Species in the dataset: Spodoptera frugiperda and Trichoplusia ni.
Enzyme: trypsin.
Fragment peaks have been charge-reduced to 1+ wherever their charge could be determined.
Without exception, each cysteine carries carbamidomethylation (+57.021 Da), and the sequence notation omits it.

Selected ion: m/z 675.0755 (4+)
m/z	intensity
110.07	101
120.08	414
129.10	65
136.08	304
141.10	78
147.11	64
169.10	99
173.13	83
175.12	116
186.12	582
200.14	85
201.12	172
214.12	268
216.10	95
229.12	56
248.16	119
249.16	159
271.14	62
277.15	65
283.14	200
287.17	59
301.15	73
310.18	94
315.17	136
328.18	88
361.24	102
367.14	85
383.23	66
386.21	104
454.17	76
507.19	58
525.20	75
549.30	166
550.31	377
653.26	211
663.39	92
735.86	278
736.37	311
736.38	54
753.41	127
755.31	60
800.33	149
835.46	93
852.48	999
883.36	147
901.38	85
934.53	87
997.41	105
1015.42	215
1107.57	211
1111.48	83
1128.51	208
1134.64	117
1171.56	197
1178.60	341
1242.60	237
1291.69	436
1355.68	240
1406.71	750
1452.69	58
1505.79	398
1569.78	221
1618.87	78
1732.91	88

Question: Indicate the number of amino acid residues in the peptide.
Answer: The peptide is 24 residues long.

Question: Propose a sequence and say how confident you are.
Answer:
1. DNHSAQFTNLVDIAGM[Oxidation]DVPNRPNR: 0.99

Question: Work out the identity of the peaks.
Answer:
mz,ion
175.12,y1
386.21,y3
753.41,y6
852.48,y7
1171.56,y10
1242.60,y11
1355.68,y12
735.86,y13^2
1569.78,y14
367.14,b3
454.17,b4
525.20,b5
653.26,b6
800.33,b7
901.38,b8
1015.42,b9
1128.51,b10
736.38,y6-17
835.46,y7-17
1107.57,y10-64
1178.60,y11-64
1291.69,y12-64
1406.71,y13-64
1452.69,y13-18
1505.79,y14-64
1618.87,y15-64
1732.91,y16-64
507.19,b5-18
883.36,b8-18
997.41,b9-18
1111.48,b10-17
201.12,DI-28 internal
216.10,TN internal
229.12,DI internal
110.07,imm(H)
120.08,imm(F)